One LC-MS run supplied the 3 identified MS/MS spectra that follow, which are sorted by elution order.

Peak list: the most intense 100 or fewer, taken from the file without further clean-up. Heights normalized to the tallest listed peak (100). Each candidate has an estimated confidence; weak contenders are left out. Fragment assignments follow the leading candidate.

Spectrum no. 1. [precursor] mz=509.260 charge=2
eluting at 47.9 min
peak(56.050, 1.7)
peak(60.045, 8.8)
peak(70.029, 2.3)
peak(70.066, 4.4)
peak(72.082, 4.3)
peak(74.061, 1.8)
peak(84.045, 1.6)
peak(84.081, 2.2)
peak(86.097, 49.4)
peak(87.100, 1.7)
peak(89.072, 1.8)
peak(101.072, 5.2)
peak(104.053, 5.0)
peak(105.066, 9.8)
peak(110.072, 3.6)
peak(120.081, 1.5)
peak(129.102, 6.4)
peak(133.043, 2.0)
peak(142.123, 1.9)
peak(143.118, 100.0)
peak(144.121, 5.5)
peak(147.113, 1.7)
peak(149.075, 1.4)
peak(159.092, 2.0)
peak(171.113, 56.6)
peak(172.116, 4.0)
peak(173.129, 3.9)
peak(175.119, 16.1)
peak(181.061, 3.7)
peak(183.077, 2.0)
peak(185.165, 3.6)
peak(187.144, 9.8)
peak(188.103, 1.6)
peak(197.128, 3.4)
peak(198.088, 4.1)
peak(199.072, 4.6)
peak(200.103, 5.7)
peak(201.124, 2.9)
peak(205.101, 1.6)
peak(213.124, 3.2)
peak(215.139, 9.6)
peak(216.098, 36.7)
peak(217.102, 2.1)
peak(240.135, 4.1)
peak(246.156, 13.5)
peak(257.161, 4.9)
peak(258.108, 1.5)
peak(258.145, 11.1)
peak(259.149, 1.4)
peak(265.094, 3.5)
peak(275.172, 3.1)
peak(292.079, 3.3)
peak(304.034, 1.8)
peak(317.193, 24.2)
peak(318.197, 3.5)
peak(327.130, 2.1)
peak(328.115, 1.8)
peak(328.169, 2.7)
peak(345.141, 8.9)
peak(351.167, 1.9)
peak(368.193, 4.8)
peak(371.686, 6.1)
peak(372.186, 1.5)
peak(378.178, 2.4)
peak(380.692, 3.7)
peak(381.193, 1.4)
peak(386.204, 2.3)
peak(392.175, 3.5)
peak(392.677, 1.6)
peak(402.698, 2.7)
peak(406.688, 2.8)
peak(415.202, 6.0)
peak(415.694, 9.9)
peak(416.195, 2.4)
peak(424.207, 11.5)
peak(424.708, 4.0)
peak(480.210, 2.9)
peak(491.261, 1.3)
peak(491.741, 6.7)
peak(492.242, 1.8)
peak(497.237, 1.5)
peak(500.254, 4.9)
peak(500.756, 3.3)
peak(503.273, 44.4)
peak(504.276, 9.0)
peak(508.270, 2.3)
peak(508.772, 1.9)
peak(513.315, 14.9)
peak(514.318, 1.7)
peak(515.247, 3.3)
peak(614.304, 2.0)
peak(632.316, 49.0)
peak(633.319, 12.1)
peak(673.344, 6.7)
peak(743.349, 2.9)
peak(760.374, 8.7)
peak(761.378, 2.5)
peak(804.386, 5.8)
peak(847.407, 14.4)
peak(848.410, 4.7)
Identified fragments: 175.119 y1 +R; 246.156 y2 +A; 317.193 y3 +A; 503.273 y4 +W; 632.316 y5 +E; 760.374 y6 +Q; 380.692 y6 2+; 847.407 y7 +S; 424.207 y7 2+; 171.113 b2 +GL; 258.145 b3 +S; 386.204 b4 +Q; 515.247 b5 +E; 614.304 y5-H2O; 743.349 y6-NH3; 371.686 y6-H2O 2+; 415.202 y7-H2O 2+; 415.694 y7-NH3 2+; 240.135 b3-H2O; 368.193 b4-H2O; 497.237 b5-H2O; 143.118 a2; 500.254 parent-H2O 2+; 173.129 LS-CO internal; 188.103 SQ-CO internal; 198.088 SQ-H2O internal; 201.124 LS internal; 216.098 SQ internal; 258.108 QE internal; 327.130 SQE-H2O internal; 345.141 SQE internal; 60.045 immonium S; 84.045 immonium E-H2O; 86.097 immonium L/I; 101.072 immonium Q; 159.092 immonium W; 87.100 immonium L/I iso1; 144.121 a2 iso1; 172.116 b2 iso1; 217.102 SQ internal iso1; 259.149 b3 iso1; 318.197 y3 iso1; 372.186 y6-H2O 2+ iso1; 381.193 y6 2+ iso1; 416.195 y7-NH3 2+ iso1; 424.708 y7 2+ iso1; 500.756 parent-H2O 2+ iso1; 504.276 y4 iso1; 633.319 y5 iso1; 761.378 y6 iso1; 848.410 y7 iso1
Proposed peptide: GLSQEWAAR, very high
Modified residues: none

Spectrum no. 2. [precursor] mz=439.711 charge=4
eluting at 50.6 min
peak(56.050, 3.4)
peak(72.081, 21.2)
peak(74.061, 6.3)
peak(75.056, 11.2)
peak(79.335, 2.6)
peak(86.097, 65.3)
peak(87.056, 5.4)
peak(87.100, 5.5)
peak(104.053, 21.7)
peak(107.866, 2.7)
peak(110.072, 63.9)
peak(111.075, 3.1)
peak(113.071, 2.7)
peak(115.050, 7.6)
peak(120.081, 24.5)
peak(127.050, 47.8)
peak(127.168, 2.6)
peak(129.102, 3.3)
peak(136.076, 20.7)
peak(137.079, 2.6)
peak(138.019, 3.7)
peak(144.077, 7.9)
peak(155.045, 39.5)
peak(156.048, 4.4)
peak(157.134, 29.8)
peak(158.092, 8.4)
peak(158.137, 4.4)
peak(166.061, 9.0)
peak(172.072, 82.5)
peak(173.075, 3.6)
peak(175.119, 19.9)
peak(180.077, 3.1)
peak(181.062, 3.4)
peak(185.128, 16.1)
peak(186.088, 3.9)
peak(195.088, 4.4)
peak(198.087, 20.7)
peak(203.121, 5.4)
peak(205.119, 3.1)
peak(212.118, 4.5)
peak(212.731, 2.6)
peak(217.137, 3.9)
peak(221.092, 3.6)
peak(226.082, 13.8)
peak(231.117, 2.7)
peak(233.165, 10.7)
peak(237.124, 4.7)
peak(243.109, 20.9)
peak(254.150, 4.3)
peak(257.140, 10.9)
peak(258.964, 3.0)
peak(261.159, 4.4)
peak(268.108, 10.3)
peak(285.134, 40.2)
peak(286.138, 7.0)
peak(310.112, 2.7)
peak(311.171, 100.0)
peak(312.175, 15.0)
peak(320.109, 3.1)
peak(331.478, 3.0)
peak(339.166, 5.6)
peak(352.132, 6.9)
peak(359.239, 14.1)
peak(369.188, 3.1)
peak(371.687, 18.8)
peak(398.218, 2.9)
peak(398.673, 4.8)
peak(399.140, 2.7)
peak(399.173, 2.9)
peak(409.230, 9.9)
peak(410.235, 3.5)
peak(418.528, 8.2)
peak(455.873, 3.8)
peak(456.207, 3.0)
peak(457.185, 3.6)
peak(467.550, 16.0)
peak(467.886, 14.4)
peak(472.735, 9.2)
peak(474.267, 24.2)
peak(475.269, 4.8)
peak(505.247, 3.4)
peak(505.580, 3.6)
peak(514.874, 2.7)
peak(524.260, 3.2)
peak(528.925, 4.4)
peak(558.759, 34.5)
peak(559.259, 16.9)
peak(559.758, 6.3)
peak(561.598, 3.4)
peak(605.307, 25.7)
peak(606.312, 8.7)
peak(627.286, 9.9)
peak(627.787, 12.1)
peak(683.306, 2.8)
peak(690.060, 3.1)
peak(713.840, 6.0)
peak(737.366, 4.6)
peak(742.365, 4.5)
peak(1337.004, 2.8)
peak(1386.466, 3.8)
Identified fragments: 175.119 y1 +R; 359.239 y3 +AI; 474.267 y4 +D; 605.307 y5 +M; 742.365 y6 +H; 371.687 y6 2+; 472.735 y8 2+ +TT; 558.759 y10 2+ +GD; 627.286 y11 2+ +H; 418.528 y11 3+; 467.550 y12 3+ +F; 505.247 y13 3+ +I; 528.925 y14 3+ +A; 172.072 b2 +GN; 243.109 b3 +A; 158.092 y1-NH3; 155.045 b2-NH3; 226.082 b3-NH3; 339.166 b4-NH3; 144.077 a2; 157.134 AI-CO internal; 185.128 AI internal; 186.088 NA internal; 195.088 HG internal; 233.165 IF-CO internal; 257.140 FH-CO internal; 261.159 IF internal; 285.134 FH internal; 310.112 HGD internal; 398.218 IFH internal; 457.185 FHGD internal; 74.061 immonium T; 86.097 immonium L/I; 87.056 immonium N; 104.053 immonium M; 110.072 immonium H; 120.081 immonium F; 87.100 immonium L/I iso1; 111.075 immonium H iso1; 156.048 b2-NH3 iso1; 158.137 AI-CO internal iso1; 173.075 b2 iso1; 286.138 FH internal iso1; 467.886 y12 3+ iso1; 475.269 y4 iso1; 505.580 y13 3+ iso1; 559.259 y10 2+ iso1; 559.758 y10 2+ iso2; 606.312 y5 iso1; 627.787 y11 2+ iso1
Proposed peptide: GNAIFHGDTTHMDAIR, very high
Modified residues: none

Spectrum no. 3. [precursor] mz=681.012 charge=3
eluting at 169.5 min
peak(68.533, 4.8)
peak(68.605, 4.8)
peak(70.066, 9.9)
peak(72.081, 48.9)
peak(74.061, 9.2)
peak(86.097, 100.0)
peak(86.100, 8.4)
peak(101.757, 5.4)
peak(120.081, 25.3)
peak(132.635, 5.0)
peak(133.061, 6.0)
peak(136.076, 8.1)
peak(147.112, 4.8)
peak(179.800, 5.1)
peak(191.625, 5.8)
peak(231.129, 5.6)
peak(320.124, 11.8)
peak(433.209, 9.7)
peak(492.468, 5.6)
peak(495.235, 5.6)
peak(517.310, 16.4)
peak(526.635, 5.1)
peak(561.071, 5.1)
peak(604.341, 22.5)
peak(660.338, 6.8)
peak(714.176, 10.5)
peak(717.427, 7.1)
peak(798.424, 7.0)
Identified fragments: 517.310 y5; 604.341 y6 +S; 717.427 y7 +L; 320.124 b3 +DGF; 433.209 b4 +L; 660.338 b7 +VGA; 72.081 immonium V; 74.061 immonium T; 86.097 immonium L/I; 120.081 immonium F; 136.076 immonium Y
Proposed peptide: DGFLVGAEASYDVLSGAITR, high
Modified residues: none

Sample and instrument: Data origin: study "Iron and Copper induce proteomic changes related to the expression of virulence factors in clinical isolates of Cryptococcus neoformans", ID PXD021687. Taxon: Cryptococcus neoformans VNI. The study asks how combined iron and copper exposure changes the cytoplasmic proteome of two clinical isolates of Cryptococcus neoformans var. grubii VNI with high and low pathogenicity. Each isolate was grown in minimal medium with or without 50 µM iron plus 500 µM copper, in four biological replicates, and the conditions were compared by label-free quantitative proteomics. Proteolytic enzyme: trypsin. MS used: Q Exactive HF.